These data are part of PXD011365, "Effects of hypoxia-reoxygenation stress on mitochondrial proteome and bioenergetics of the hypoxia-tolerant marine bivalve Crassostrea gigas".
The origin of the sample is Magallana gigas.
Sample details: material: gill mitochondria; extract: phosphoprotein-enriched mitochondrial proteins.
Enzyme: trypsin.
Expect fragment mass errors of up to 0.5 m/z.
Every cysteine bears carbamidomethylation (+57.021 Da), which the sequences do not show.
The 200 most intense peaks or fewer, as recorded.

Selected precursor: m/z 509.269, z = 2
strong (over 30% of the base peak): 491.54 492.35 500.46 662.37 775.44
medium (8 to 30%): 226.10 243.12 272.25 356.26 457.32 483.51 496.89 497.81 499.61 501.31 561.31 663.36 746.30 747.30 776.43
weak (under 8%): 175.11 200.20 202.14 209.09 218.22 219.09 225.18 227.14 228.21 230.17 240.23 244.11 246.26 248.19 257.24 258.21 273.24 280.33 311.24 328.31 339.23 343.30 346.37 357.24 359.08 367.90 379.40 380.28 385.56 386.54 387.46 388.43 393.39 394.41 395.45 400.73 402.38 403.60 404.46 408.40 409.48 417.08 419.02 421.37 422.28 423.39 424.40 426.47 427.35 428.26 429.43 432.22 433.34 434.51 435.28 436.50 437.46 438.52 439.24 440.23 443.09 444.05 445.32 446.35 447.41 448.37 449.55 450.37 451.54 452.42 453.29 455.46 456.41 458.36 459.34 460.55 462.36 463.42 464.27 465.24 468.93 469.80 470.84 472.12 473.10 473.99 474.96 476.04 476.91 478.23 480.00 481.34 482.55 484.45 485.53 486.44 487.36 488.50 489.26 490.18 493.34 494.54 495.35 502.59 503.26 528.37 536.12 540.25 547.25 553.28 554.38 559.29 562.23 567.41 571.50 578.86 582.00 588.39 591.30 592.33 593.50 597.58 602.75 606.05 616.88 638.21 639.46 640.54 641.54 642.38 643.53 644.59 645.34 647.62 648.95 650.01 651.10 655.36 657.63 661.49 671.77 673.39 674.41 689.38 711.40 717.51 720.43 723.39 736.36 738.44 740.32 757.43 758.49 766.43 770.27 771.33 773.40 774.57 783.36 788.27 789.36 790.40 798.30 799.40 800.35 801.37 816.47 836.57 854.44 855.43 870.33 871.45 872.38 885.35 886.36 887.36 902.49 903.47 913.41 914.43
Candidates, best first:
  NQLTNTQAK - confident
Mods: none | Calculated mass: 1016.5251 Da | Explained intensity: 41% | Neutral mass: 1016.523 Da | Residues the ladder does not order: N1-Q2, N5-Q7
Marked peaks:
218.22 → y2
226.10 → b2-NH3
243.12 → b2
272.25 → y5-H2O++
356.26 → b3
357.24 → b3 isotope
457.32 → b4
458.36 → b4 isotope
500.46 → precursor-H2O++
561.31 → y5
562.23 → y5 isotope
655.36 → b6-NH3
662.37 → y6
663.36 → y6 isotope
757.43 → y7-H2O
758.49 → y7-H2O isotope
775.44 → y7
776.43 → y7 isotope
854.44 → b8-NH3
855.43 → b8-NH3 isotope
871.45 → b8
872.38 → b8 isotope